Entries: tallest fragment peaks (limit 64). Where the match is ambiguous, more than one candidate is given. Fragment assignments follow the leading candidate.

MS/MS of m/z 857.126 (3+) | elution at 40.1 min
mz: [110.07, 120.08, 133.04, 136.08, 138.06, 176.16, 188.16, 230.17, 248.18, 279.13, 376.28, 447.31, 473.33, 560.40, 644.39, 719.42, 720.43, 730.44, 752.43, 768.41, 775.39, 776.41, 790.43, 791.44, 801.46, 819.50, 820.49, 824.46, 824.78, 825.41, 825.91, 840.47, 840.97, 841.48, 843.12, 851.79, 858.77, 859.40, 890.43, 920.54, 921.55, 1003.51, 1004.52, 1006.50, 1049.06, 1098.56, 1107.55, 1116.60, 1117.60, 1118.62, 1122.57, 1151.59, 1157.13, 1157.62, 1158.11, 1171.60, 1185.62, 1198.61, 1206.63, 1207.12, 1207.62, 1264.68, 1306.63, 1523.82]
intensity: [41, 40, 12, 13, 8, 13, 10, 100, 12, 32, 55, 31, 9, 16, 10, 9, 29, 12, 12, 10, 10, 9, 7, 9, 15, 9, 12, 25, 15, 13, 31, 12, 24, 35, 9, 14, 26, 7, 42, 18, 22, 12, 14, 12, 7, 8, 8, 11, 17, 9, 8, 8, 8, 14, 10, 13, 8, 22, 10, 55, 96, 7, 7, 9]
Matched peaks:
| m/z | ion |
|---|---|
| 376.28 | y1+ +K(tmt) |
| 447.31 | y2+ +A |
| 560.40 | y3+ +L |
| 720.43 | y4+ +C(cam) |
| 819.50 | y5+ +V |
| 920.54 | y6+ +T |
| 840.47 | y12++ |
| 890.43 | b5+ |
| 1003.51 | b6+ +L |
| 1116.60 | b7+ +L |
| 825.41 | b11++ |
| 120.08 | imm(F) |
| 133.04 | imm(C(cam)) |
| 230.17 | intact tag |
| 1004.52 | b6+ M+1 |
Possible sequences: {"(tmt)-SETK(succ)DLLFRDDTVC(cam)LAK(tmt)": "very likely, 85%", "something unlisted": "long shot, 15%"}
Chemical formula: C106[13C]8H187N25[15N]2O37S
Matched intensity: 34%
Protein match: Serotransferrin (TF, P02787)
Residues: 643-659
Observed mass: 2568.356 Da

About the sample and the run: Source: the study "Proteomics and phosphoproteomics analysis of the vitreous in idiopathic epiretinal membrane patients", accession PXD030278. Derived from Homo sapiens. The study characterizes the vitreous proteome and phosphoproteome of patients with idiopathic epiretinal membrane, compared with patients with idiopathic macular hole as controls, to find fibrosis-related biomarkers and therapeutic targets. Samples were TMT-labelled and pooled, with parallel reaction monitoring used for verification. Sample conditions: material: vitreous humor. Cleavage enzyme: trypsin. The fragmentation method was HCD, and the measurements were made on Orbitrap Exploris 480.